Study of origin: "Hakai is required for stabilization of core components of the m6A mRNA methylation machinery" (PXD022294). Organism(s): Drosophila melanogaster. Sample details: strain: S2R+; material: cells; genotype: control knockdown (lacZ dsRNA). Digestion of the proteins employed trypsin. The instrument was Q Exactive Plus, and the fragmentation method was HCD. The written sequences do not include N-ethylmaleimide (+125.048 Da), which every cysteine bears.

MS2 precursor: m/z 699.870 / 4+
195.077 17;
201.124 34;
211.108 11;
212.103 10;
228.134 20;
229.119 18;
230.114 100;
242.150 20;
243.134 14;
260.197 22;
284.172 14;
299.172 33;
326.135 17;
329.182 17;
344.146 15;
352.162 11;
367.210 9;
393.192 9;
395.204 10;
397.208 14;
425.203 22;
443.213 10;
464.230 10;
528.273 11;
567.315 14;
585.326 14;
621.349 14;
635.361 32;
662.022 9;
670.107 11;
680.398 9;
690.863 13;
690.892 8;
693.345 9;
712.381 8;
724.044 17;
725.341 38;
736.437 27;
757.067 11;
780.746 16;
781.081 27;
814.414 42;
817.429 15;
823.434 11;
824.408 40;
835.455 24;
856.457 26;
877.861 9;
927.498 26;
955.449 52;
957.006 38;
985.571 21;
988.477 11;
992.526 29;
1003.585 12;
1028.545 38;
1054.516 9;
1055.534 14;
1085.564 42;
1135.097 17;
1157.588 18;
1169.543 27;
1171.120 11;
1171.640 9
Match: TQVQAVWAGWGHASENPKLPELLHK
Confidence: probable, 90%
Modifications: none; Monoisotopic mass: 2795.4507 Da; Share of listed intensity explained: 37%; Bond coverage: 10 of 24; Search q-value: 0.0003; Measured neutral mass: 2795.451 Da; Residues whose order the peaks leave open: T1-Q2, G9-W10, G11-L19, P20-L23, H24-K25
Fragment assignments:
  230.114 b2
  1085.564 y19(2+)
  957.006 y17(2+)
  299.172 int VQA
  992.526 y18(2+)
  781.081 y21(3+) 13C
  736.437 y6
  856.457 y23(3+)
  835.455 y15(2+)
  724.044 y19(3+)
  1135.097 y20(2+)
  329.182 b3
  780.746 y21(3+)
  284.172 y2
  528.273 b5
  757.067 y20(3+)
  823.434 y22(3+)
  212.103 b2-18
  662.022 y18(3+)
Probable co-eluting peptide: GALETLLPQCTK, charge 2, m/z 699.87; its peaks: b3 242.150, b6 585.326, y6 814.414, y7 927.498, y8 1028.545, y9 1157.588